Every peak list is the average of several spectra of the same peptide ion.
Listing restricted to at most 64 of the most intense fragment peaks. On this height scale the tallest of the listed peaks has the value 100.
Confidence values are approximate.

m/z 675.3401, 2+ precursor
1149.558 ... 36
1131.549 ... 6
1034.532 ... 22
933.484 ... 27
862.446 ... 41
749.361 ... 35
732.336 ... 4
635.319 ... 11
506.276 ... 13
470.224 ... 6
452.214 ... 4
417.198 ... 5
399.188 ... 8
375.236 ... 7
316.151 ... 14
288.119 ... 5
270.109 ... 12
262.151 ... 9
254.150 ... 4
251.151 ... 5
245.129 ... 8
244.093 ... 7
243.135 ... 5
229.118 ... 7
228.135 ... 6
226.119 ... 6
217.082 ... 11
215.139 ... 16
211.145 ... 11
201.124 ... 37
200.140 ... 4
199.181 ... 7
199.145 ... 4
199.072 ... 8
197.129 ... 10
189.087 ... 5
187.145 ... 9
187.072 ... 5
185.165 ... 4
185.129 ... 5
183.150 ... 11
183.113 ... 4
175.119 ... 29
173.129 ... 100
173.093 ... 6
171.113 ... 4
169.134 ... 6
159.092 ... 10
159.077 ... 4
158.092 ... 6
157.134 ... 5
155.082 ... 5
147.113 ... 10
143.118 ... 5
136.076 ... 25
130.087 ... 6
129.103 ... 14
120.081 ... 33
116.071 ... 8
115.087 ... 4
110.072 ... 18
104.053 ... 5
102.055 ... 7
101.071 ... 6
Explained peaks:
175.119: y1
262.151: y2
375.236: y3
506.276: y4
635.319: y5
749.361: y6
862.446: y7
933.484: y8
1034.532: y9
1149.558: y10
201.124: b2
316.151: b3
417.198: b4
158.092: y1-NH3
732.336: y6-NH3
1131.549: y10-H2O
183.113: b2-H2O
399.188: b4-H2O
470.224: b5-H2O
173.129: a2
155.082: internal TA-H2O
157.134: internal AL-CO
173.093: internal TA
185.129: internal AL
189.087: internal DT-CO
199.072: internal DT-H2O
200.140: internal LN-CO
217.082: internal DT
228.135: internal LN
229.118: internal LD
244.093: internal NE
245.129: internal ML
270.109: internal DTA-H2O
288.119: internal DTA
102.055: imm. E
104.053: imm. M
Interpretation: SLDTALNEMLSR [very high, 99%]
Chemical formula: C55H96N16O21S; Calculated mass: 1348.6657 Da; Protein match: Molybdopterin molybdenumtransferase (moeA, P12281)

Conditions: Derived from Escherichia coli. For these spectra the fragmentation method was HCD.